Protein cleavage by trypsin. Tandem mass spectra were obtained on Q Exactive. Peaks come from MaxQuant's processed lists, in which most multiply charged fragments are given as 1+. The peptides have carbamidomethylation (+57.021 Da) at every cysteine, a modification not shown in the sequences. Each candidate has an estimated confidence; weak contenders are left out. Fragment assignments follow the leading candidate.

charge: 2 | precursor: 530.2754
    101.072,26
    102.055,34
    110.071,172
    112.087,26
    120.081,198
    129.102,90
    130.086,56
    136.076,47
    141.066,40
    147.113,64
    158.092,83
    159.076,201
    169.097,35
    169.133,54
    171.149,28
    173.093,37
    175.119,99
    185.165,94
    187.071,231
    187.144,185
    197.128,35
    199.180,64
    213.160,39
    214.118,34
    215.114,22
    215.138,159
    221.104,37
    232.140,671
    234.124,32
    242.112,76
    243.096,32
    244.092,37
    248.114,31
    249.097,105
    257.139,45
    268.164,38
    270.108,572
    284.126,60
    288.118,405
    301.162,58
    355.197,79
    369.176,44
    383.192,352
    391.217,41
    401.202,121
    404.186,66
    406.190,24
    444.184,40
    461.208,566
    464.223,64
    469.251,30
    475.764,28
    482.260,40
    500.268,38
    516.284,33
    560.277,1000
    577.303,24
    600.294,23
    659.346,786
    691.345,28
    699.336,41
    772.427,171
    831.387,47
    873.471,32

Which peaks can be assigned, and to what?
112.09 (R-NH3 immonium) | 158.09 (y1-NH3) | 159.08 (a2) | 173.09 (int. AT) | 175.12 (y1) | 185.17 (int. LV-CO) | 187.07 (b2) | 187.14 (int. TL-CO) | 197.13 (int. TL-H2O) | 213.16 (int. LV) | 214.12 (int. VGG) | 215.11 (y2-NH3) | 215.14 (int. TL) | 232.14 (y2) | 270.11 (b3-H2O) | 288.12 (b3) | 383.19 (b4-H2O) | 401.20 (b4) | 404.19 (y4) | 444.18 (y5-NH3) | 461.21 (y5) | 482.26 (b5-H2O) | 500.27 (b5) | 560.28 (y6) | 659.35 (y7) | 772.43 (y8) | 873.47 (y9)

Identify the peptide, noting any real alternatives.
N[Deamidated]ATLVVGGDGR
P(correct): 0.99

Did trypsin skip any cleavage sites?
None present.

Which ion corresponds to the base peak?
m/z 560.277: y6, the last 6 residues (VGGDGR), charge 1+.

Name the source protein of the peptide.
phosphoglucomutase (alpha-D-glucose-1,6-bisphosphate-dependent) (DASC09_050740, A0AAV5QSN5, Saccharomycopsis crataegensis), residues 55 to 65.

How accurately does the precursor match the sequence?
Error +0.6 ppm vs. calculated m/z 530.2751.